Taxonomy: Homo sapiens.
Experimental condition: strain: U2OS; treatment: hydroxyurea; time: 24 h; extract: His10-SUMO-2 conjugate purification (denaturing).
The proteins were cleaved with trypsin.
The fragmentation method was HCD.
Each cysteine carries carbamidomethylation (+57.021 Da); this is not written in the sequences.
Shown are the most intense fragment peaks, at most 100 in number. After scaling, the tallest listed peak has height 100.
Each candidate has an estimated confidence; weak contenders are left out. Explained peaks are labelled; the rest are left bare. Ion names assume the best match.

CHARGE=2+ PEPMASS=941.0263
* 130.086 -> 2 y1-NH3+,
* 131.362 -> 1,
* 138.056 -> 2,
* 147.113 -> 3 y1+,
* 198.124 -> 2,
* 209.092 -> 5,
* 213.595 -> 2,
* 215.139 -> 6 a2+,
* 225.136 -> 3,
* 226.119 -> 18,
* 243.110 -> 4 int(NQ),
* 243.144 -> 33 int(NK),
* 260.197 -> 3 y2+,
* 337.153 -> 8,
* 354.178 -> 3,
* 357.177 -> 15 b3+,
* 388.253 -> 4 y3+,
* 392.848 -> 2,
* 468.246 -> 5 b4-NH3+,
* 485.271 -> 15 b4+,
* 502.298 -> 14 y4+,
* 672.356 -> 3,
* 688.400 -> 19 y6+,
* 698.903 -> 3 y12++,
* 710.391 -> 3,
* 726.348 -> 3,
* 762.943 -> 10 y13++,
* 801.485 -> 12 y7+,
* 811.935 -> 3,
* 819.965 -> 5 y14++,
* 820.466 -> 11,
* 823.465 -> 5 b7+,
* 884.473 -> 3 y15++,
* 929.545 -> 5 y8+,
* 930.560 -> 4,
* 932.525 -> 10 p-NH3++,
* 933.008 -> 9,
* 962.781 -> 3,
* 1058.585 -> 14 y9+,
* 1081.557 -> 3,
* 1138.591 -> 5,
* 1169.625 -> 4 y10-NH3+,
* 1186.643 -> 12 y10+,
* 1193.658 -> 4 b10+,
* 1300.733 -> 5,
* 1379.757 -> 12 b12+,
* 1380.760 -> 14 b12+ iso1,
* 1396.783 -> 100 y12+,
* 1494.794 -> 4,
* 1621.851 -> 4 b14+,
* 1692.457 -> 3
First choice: IENKPLQEQLSVNQIK (prob. 0.99)
Modified residues: none | Theoretical neutral mass: 1880.0367 Da | Error: +0.7 ppm | Explained intensity: 76% | Bonds covered: 13 of 15 | From protein: Zinc finger E-box-binding homeobox 1 (ZEB1, P37275) | Location: 332-347 | Order taken from the database: P5-L6, S11-V12